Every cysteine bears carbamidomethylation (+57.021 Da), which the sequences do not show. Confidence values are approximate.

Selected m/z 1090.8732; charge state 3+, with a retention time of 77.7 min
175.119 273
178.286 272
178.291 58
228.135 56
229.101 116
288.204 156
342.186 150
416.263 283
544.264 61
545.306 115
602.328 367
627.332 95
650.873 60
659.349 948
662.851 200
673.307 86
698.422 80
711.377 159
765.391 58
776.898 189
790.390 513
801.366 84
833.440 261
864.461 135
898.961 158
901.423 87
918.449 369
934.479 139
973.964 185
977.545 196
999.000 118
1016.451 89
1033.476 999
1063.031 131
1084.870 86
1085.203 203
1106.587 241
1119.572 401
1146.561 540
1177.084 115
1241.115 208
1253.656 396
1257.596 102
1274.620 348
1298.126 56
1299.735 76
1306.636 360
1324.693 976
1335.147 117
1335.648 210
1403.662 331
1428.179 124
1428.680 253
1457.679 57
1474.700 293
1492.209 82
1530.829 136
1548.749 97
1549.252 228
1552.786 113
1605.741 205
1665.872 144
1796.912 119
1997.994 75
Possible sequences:
1. NLGIETHVIEFAPMLMAEQLDQMGGEQLR (confidence 99%)
Mods: none
Elemental formula: C141H228N38O45S3
Monoisotopic mass: 3269.5883 Da
Precursor error: +2.9 ppm
Backbone bonds with an ion: 23 of 28
Protein: Nitrite reductase (NADH) large subunit (nirB, P08201)
Taxon: Escherichia coli
Neutral mass: 3269.598 Da
Residues whose order the peaks leave open: N1-L2, G3-H7
Annotated peaks:
- 1033.476: y9
- 1324.693: b12
- 659.349: y6
- 1146.561: y10
- 790.390: y7
- 1119.572: b20^2
- 1253.656: b11
- 918.449: y8
- 602.328: y5
- 1306.636: b23^2
- 1274.620: y11
- 1403.662: y12
- 1474.700: y13
- 416.263: y3
- 175.119: y1
- 833.440: b15^2
- 1428.680: y25-NH3^2
- 1106.587: b10
- 1549.252: b28^2 13C
- 1335.648: b24^2 13C
- 1241.115: b22^2
- 1605.741: y14
- 1085.203: parent-NH3^3
- 662.851: b12^2
- 977.545: b9
- 776.898: b14^2
- 973.964: y17^2
- 711.377: b13^2
- 898.961: b16^2
- 288.204: y2
- 342.186: PML internal
- 1665.872: b15
- 934.479: b17^2
- 864.461: b8
- 1063.031: b19^2
- 1428.179: b26^2
- 1796.912: b16
- 999.000: b18^2
- 1335.147: b24^2
- 229.101: PM internal
- 1177.084: b21^2
- 545.306: y4
- 1552.786: b14
- 1257.596: y11-NH3
- 1548.749: b28^2
- 627.332: b11^2
- 1016.451: y9-NH3
- 901.423: y8-NH3
- 1084.870: parent-H2O^3
- 673.307: PMLMAE internal
- 1492.209: b27^2
- 544.264: PMLMA internal
- 765.391: b7
- 1457.679: y13-NH3
- 1298.126: b23-NH3^2
- 228.135: b2

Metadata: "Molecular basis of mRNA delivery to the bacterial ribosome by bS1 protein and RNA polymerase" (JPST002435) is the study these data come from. The biological material was derived from Escherichia coli. The digestion used trypsin. Mass spectrometer: Orbitrap Fusion Lumos. Fragmentation method: HCD.